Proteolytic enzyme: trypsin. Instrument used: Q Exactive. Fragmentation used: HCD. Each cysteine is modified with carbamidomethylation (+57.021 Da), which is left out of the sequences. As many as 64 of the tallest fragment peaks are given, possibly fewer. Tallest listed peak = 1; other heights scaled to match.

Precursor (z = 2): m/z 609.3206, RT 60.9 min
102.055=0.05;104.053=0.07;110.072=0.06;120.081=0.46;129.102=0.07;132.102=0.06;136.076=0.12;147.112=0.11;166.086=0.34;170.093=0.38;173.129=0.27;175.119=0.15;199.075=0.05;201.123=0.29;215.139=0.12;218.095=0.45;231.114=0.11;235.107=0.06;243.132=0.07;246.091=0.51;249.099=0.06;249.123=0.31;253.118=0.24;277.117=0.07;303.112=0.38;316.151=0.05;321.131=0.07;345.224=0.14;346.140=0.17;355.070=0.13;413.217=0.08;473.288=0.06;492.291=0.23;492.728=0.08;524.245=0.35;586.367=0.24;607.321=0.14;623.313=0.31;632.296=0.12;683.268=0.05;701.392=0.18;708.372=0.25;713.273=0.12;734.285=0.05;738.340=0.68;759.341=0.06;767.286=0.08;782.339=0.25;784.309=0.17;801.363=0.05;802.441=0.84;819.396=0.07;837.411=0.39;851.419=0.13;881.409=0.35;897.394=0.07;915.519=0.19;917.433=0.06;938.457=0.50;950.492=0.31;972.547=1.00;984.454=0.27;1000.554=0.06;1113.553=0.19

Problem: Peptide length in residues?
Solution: Number of residues: 11.

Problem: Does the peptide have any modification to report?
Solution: None.

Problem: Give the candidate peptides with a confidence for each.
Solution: NMGITDLQGLR (0.99)

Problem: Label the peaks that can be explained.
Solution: 972.55 is y9, 802.44 is y7, 246.09 is b2, 218.10 is a2, 303.11 is b3, 586.37 is y5, 915.52 is y8, 701.39 is y6, 175.12 is y1, 345.22 is y3, 104.05 is Imm-M

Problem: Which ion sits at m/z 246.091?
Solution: The m/z 246.091 peak is b2, meaning the first 2 residues (NM), charge 1+.

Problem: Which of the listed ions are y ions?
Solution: y1, y3, y5, y6, y7, y8 and y9.

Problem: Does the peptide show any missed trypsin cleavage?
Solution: None were missed.